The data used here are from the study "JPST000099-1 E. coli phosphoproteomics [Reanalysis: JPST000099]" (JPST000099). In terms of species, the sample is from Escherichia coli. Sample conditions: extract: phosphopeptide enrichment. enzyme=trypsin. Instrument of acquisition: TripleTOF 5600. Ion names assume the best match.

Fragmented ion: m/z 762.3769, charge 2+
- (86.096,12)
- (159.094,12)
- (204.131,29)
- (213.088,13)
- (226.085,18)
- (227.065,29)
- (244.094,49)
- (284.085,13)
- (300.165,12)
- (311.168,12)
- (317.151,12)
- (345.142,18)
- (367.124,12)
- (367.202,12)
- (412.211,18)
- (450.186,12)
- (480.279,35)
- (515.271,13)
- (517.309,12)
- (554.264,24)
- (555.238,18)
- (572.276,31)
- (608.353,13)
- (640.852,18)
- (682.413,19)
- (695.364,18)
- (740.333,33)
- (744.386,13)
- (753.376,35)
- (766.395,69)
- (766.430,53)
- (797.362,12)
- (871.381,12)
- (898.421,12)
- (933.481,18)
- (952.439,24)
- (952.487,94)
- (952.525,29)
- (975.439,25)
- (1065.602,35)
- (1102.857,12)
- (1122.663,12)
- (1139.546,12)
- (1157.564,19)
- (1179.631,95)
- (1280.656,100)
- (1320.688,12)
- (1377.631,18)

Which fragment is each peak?
y13+: 1280.656
y12+: 1179.631
y9+: 952.487
y8+: 766.395
b2+: 244.094
y4+: 480.279
precursor-H2O++: 753.376
b7-H2O+: 740.333
b6+: 572.276
y2+: 204.131
b2-NH3+: 227.065
b6-H2O+: 554.264
b12+: 1157.564
b2-H2O+: 226.085
b3+: 345.142
b6-NH3+: 555.238
y7+: 695.364
b14+: 1377.631
imm(L/I): 86.096
imm(W): 159.094
a3+: 317.151
y3+: 367.202
b9-H2O+: 898.421
b12-H2O+: 1139.546

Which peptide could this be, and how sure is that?
DQTGGLWASGALYGK [99%]

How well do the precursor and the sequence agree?
m/z calculated: 762.3781. Resulting error: -1.5 ppm.

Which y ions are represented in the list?
y2, y3, y4, y7, y8, y9, y12 and y13.

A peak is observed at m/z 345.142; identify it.
The ion at m/z 345.142 is b3+, corresponding to the first 3 residues (DQT), charge 1+.

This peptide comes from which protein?
NAD(P)H dehydrogenase (quinone) (Z1423/Z1504, Q8X4B4), residues 92 to 106; it is shared, with other genes numbering 1.